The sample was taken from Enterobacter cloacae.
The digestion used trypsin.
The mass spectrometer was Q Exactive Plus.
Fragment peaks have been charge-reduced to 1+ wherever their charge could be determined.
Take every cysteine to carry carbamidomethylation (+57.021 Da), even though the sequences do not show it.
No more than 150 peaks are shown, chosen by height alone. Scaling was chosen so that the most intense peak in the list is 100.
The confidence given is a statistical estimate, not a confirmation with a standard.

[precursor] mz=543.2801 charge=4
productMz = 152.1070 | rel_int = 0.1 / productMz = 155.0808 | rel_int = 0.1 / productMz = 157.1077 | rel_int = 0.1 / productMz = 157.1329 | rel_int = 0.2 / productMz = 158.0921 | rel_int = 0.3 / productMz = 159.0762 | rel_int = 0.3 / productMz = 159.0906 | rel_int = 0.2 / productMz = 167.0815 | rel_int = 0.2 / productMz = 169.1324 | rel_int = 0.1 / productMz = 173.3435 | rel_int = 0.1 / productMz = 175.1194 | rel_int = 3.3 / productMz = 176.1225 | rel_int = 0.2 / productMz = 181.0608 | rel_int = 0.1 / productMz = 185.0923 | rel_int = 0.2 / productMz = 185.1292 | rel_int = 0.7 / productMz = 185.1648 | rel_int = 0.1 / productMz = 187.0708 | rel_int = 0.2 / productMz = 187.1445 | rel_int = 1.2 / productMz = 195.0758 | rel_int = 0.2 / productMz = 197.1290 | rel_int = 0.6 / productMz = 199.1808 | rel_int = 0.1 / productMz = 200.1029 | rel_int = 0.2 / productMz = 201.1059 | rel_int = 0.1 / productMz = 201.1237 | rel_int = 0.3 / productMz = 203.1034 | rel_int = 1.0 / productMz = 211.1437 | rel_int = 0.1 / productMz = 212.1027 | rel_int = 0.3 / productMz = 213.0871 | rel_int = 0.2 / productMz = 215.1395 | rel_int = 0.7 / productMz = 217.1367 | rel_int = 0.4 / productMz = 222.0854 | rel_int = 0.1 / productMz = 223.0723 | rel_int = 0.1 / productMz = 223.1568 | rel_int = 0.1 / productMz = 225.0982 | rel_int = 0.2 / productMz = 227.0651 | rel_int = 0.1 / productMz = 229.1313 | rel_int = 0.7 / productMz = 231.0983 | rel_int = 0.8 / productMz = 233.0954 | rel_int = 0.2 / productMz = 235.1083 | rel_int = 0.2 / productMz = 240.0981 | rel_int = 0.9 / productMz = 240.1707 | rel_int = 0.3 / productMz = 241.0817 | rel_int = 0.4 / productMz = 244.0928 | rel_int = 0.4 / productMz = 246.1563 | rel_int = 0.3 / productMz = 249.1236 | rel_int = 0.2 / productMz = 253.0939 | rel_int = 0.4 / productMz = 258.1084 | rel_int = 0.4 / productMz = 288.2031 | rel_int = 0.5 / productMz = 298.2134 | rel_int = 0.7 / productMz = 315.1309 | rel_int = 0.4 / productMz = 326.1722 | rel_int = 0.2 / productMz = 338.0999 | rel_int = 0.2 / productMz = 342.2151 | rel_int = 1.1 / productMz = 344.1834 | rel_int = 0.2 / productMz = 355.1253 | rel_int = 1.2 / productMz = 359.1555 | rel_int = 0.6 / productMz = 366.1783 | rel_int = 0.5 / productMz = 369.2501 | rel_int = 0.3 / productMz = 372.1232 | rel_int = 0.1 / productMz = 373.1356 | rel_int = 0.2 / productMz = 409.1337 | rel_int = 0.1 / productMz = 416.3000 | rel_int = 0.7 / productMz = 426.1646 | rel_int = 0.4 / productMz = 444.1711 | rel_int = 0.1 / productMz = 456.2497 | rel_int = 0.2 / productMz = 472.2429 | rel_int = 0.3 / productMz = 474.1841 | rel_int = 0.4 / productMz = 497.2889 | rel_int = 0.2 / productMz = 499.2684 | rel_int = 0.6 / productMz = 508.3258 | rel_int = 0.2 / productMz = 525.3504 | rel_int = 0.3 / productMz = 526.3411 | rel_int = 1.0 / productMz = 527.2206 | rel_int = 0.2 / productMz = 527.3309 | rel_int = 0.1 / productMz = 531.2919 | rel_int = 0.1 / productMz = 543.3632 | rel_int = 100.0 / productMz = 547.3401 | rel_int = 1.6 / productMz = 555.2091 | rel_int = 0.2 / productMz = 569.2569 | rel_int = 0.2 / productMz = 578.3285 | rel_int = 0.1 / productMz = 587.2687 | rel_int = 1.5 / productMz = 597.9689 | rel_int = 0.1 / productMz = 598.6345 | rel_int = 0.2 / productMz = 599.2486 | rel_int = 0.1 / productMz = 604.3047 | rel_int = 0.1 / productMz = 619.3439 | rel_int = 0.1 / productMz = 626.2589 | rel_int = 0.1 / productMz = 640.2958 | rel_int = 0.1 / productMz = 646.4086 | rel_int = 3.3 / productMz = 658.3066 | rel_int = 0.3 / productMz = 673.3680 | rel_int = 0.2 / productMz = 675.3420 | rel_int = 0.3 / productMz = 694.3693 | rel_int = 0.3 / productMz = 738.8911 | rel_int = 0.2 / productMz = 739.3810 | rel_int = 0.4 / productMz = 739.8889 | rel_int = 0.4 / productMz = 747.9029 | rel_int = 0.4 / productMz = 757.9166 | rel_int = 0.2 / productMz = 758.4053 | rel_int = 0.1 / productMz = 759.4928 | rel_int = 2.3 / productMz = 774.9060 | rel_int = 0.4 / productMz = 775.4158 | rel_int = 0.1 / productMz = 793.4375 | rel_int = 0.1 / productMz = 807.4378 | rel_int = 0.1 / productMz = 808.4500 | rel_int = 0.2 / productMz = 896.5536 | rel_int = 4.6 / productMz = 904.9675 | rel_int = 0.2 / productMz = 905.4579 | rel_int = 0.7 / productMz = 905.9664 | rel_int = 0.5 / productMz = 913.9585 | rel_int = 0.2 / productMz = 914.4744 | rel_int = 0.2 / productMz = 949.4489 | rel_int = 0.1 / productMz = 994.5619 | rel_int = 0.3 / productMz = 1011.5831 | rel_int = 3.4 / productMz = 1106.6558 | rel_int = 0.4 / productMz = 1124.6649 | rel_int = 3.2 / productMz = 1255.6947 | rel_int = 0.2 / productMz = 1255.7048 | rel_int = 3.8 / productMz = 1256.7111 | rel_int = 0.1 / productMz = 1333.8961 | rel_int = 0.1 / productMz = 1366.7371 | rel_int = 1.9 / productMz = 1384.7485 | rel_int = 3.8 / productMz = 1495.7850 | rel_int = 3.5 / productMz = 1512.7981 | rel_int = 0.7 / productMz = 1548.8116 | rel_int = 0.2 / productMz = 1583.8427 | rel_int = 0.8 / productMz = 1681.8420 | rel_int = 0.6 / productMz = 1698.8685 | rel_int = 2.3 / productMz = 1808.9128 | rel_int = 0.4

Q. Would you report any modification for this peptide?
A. Nope.

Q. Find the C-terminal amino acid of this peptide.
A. Arginine [R].

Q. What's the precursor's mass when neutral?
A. The neutral mass is 2169.091 Da, from (m/z − 1.00728) × 4.

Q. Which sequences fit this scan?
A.
- ITEQDAQEMIDHLVMKLR 99%

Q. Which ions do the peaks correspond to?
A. 896.55 y7 | 1255.70 y10 | 1384.75 y11 | 1495.79 y12-NH3 | 1011.58 y8 | 646.41 y5 | 175.12 y1 | 1124.66 y9 | 759.49 y6 | 1698.87 y14 | 1366.74 y11-H2O | 547.34 y4 | 587.27 b5 | 355.13 EQD-H2O internal | 187.14 a2 | 203.10 TE-CO internal | 240.10 EQ-H2O internal | 1583.84 y13 | 231.10 TE internal | 1512.80 y12 | 215.14 b2 | 905.46 y15-NH3++ | 416.30 y3 | 1681.84 y14-NH3 | 359.16 TEQ internal | 197.13 b2-H2O | 366.18 IDH internal | 905.97 y15-NH3++ isotope | 288.20 y2 | 258.11 EQ internal | 747.90 y12-H2O++ | 474.18 TEQD internal | 253.09 DH internal | 244.09 QD internal | 1106.66 y9-H2O | 1808.91 y15-H2O | 315.13 QDA internal | 159.08 DA-CO internal | 658.31 b6 | 994.56 y8-NH3 | 158.09 y1-NH3 | 472.24 b4 | 213.09 TE-H2O internal | 326.17 b3-H2O | 344.18 b3 | 569.26 b5-H2O | 497.29 y8-H2O++ | 200.10 AQ internal | 373.14 EQD internal | 904.97 y15-H2O++ | 187.07 DA internal | 176.12 y1 isotope | 225.10 DH-CO internal | 444.17 EQDA internal | 640.30 b6-H2O | 1256.71 y10 isotope | 157.11 y1-H2O

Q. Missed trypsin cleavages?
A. Uncut after K16; total 1.